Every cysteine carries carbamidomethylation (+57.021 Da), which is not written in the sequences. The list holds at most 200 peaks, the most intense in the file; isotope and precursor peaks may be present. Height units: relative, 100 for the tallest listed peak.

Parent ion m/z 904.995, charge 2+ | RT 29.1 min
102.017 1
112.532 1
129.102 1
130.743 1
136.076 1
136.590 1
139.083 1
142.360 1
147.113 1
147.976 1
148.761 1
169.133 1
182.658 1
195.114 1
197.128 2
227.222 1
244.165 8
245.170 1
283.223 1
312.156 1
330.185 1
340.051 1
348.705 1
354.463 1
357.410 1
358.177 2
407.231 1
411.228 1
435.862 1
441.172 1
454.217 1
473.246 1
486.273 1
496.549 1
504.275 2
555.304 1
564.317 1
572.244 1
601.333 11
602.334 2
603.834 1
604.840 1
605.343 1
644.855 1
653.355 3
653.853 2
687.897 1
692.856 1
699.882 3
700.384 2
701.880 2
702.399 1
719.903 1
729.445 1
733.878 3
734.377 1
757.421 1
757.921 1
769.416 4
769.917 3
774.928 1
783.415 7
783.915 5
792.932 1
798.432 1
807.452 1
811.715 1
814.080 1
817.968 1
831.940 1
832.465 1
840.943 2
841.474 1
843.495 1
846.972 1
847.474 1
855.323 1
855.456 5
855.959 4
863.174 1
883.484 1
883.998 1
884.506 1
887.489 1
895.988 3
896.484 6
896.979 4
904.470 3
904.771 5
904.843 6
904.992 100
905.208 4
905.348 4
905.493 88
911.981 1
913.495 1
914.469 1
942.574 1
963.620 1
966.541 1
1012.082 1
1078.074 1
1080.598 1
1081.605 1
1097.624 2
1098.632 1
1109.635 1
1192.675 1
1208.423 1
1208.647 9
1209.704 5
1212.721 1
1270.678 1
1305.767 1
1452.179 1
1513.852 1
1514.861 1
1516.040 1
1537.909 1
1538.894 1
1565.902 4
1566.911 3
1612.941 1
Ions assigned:
m/z 129.102: y1-H2O
m/z 136.076: immonium Y
m/z 147.113: y1
m/z 169.133: a2
m/z 195.114: int(PP)
m/z 197.128: b2
m/z 244.165: y2
m/z 245.170: y2 isotope
m/z 312.156: int(PVD)
m/z 358.177: int(PPY)
m/z 407.231: y3
m/z 411.228: b4
m/z 486.273: y4-H2O
m/z 504.275: y4
m/z 601.333: y5
m/z 602.334: y5 isotope
m/z 653.355: b11^2
m/z 653.853: b11^2 isotope
m/z 699.882: y11^2
m/z 700.384: y11^2 isotope
m/z 701.880: b12^2
m/z 783.415: b13^2
m/z 783.915: b13^2 isotope
m/z 798.432: y13-NH3^2
m/z 831.940: b14^2
m/z 855.456: y14^2
m/z 855.959: y14^2 isotope
m/z 895.988: parent-H2O^2
m/z 896.484: parent-NH3^2
m/z 896.979: parent-NH3^2 isotope
m/z 904.992: parent^2
m/z 905.493: parent^2 isotope
m/z 1208.647: b10
Best hit: VPVDWNRVNKPPYPK
P(correct): 99%
Alternatives: none found
Modified residues: none; Chemical formula: C85H129N23O21; Intensity explained: 77%; Source protein: Plastin-2 (LCP1, P13796); Position in protein: 435-449; Neutral mass: 1807.975 Da; Order not shown by the fragments: V3-D4, W5-K10

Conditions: Material from Homo sapiens was analysed. Digestion: trypsin. The data were collected using HCD fragmentation.